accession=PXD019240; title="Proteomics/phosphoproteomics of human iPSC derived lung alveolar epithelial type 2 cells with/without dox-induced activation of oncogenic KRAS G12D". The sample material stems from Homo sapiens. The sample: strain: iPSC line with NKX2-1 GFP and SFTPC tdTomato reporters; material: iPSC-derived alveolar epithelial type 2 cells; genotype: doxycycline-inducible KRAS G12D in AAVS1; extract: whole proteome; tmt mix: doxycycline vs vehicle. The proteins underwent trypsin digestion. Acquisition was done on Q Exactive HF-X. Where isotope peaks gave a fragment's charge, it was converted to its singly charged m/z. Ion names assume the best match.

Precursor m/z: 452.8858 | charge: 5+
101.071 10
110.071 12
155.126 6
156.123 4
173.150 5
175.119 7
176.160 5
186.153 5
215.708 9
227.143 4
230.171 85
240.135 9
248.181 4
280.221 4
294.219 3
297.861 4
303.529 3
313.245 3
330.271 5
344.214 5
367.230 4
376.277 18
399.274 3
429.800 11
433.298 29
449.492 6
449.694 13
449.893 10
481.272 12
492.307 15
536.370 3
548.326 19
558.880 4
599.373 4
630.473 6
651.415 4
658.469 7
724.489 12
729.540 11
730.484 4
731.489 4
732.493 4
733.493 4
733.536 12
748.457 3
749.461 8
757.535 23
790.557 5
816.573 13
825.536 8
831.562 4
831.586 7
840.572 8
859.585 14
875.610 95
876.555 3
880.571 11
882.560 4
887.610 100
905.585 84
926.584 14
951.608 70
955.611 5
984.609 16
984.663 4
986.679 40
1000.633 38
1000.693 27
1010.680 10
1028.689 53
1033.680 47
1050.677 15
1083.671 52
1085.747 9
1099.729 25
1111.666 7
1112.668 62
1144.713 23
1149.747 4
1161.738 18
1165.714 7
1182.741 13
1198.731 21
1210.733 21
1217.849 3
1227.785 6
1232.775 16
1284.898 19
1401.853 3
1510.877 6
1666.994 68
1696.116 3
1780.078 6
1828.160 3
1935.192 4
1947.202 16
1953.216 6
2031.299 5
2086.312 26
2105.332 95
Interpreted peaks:
- y1, 376.277
- y2, 733.536
- y3, 880.571
- y4, 951.608
- y5, 1050.677
- y6, 1149.747
- b1, 367.230
- b2, 724.489
- b3, 825.536
- b4, 926.584
- b5^2+, 492.307
- b6, 1111.666
- b7, 1210.733
- y3-CH4SO, 816.573
- y4-CH4SO, 887.610
- y5-CH4SO, 986.679
- y6-CH4SO, 1085.747
- a6, 1083.671
- a7, 1182.741
- immonium Q, 101.071
- immonium H, 110.071
- intact tag, 230.171
Peptide: [TMT6plex]-HK[TMT6plex]TTGQVVAM[Oxidation]K[TMT6plex]K[TMT6plex] [highly likely]
Mods: a TMT 6/10/11-plex tag on the N-terminus, a TMT 6/10/11-plex tag on K2, oxidation on M10, a TMT 6/10/11-plex tag on K11 and a TMT 6/10/11-plex tag on K12; Theoretical neutral mass: 2259.3908 Da; Precursor mass error: +0.8 ppm; Organism: Homo sapiens; Residues whose order the peaks leave open: none